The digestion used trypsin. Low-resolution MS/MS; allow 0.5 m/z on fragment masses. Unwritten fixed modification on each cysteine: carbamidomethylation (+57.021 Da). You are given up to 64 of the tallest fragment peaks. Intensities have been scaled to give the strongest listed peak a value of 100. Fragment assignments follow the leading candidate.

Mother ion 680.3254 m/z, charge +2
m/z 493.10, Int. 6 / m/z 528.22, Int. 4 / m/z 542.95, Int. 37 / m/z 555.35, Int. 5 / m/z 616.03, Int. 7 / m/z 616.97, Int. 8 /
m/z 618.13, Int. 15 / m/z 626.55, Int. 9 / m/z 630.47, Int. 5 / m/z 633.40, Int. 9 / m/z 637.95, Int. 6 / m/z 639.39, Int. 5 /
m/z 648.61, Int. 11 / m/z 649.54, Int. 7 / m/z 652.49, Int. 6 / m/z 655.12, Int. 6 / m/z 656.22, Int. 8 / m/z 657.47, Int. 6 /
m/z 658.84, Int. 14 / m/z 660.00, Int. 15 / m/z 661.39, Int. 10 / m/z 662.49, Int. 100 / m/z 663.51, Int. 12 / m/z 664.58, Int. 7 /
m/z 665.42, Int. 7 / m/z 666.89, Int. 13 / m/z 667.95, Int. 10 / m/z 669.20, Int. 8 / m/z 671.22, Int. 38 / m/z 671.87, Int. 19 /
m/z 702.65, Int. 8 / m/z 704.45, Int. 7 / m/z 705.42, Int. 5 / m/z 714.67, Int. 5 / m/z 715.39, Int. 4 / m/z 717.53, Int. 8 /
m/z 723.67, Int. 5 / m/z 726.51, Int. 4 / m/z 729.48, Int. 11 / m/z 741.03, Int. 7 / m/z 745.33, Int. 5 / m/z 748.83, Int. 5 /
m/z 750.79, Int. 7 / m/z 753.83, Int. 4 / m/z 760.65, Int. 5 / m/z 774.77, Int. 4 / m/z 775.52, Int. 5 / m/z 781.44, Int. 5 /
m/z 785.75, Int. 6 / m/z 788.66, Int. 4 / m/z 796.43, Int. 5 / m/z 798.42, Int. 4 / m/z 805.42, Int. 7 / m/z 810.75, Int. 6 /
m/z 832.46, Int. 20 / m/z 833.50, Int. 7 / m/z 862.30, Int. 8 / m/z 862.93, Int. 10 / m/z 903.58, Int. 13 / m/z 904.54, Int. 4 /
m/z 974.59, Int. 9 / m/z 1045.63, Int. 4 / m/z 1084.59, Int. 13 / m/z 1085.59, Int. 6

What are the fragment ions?
528.22 is b6, 633.40 is y7, 639.39 is b8-NH3, 656.22 is b8, 671.22 is p-H2O++, 704.45 is y8, 775.52 is y9, 781.44 is b10-NH3, 798.42 is b10, 832.46 is y10, 833.50 is y10 M+1, 903.58 is y11, 904.54 is y11 M+1, 974.59 is y12, 1045.63 is y13

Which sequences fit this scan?
1. QDAAAAGAAAAAESGK (confidence 99%)

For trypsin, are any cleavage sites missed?
Zero.

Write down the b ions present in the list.
b6, b8 and b10.